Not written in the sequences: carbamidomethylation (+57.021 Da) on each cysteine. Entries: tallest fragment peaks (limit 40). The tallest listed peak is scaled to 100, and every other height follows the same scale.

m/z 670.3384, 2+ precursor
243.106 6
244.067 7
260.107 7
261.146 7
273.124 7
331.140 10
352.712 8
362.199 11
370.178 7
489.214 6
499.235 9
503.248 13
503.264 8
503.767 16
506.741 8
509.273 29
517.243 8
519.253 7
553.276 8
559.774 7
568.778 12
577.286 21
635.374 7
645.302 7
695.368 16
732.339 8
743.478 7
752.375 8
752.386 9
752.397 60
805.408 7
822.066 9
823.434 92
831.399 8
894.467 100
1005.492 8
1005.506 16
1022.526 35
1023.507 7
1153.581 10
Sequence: SVMQAAGSVFTNK
Confidence: confident
Modifications: none
Molecular formula: C57H94N16O19S
Calculated mass: 1338.6602 Da
Precursor error: +1.5 ppm
Matched intensity: 74%
Cleavages seen: 9 of 12
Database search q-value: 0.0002
Taxon: Candidatus Lokiarchaeum
Order not shown by the fragments: S1-V2, T11-K13
Peak labels:
ion	m/z
y9	894.467
y8	823.434
y7	752.397
y10	1022.526
y4	509.273
y11(2+)	577.286
y10-17	1005.506
y6	695.368
y10-17(2+)	503.248
y11-17(2+)	568.778
y3	362.199
y11	1153.581
b5-18	499.235
b8	732.339
b9	831.399
b5	517.243
MQ internal	260.107
b7	645.302
y8-18	805.408

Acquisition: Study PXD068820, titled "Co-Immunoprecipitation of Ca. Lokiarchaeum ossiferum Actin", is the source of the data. Taxon: Candidatus Lokiarchaeum ossiferum. Sample conditions: material: formaldehyde-crosslinked cell lysate; treatment: anti-Lokiactin antibody pull-down; extract: immunoprecipitation, on-bead digest. Proteins were digested with trypsin. Recorded on timsTOF HT.